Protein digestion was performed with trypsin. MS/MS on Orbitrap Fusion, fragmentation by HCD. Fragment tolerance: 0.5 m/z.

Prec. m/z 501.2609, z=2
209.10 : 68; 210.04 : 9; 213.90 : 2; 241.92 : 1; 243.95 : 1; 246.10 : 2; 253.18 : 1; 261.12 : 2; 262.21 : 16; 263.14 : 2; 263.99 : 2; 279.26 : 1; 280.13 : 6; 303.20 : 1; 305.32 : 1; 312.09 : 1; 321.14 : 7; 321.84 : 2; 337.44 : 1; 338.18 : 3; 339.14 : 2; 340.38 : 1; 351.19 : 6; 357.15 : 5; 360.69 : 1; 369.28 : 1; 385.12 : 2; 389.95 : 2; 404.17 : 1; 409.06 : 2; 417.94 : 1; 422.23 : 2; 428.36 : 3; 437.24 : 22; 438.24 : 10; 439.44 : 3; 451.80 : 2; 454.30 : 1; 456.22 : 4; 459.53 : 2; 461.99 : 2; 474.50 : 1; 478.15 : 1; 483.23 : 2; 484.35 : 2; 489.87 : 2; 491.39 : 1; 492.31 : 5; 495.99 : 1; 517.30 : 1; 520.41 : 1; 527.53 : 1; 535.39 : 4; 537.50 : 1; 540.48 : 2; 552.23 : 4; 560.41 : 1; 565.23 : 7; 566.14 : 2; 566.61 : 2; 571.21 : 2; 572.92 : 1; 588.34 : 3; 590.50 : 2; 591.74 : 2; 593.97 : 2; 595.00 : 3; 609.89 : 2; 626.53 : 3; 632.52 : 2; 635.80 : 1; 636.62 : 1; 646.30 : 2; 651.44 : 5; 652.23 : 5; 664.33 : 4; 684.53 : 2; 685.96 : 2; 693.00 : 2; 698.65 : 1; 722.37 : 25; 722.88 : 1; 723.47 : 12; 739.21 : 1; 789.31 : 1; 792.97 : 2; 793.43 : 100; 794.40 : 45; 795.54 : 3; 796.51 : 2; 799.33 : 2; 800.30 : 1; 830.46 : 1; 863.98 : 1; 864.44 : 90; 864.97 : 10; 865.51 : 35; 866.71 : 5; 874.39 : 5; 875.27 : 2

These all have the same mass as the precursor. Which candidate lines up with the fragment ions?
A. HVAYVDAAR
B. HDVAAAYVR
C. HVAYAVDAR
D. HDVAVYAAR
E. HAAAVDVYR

It is E, HAAAVDVYR. b and y ion matches: 2 for A, 4 for B, 4 for C, 3 for D and 12 for E.

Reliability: 99%
Peak assignments:
338.18 → y2 +YR
437.24 → y3 +V
552.23 → y4 +D
651.44 → y5 +V
722.37 → y6 +A
793.43 → y7 +A
864.44 → y8 +A
209.10 → b2 +HA
280.13 → b3 +A
351.19 → b4 +A
565.23 → b6 +VD
664.33 → b7 +V
321.14 → y2-NH3
262.21 → b3-H2O
422.23 → a5
492.31 → parent-H2O++
566.14 → b6 isotope
794.40 → y7 isotope